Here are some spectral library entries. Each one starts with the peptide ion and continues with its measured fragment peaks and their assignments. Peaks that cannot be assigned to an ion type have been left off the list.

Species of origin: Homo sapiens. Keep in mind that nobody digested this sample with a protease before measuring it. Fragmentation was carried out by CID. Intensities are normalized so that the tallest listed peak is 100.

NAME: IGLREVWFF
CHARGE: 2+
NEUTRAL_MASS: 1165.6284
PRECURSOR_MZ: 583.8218
# peak_mz	intensity	Ion
166.0856	4	y1
313.1534	41	y2
327.2122	4	int. GLR
427.7482	3	b7 2+
440.2972	3	b4
492.2766	4	b8-H2O 2+
499.2339	21	y3
501.2807	100	b8 2+
569.3380	2	b5
668.4075	44	b6
854.4861	91	b7
1001.5547	41	b8
Conf.: confident

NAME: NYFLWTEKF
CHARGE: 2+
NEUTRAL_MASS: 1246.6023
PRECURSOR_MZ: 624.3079
# peak_mz	intensity	Ion
250.1176	25	a2
278.1128	33	b2
294.1794	11	y2
359.1916	23	int. TEK
425.1808	50	b3
524.2720	22	y4
538.2650	21	b4
541.7689	22	b8 2+
545.2692	12	int. WTEK
567.2857	10	y8 2+
710.3476	24	y5
724.3409	64	b5
823.4320	61	y6
954.4324	31	b7
970.5019	100	y7
1082.5297	58	b8
Conf.: confident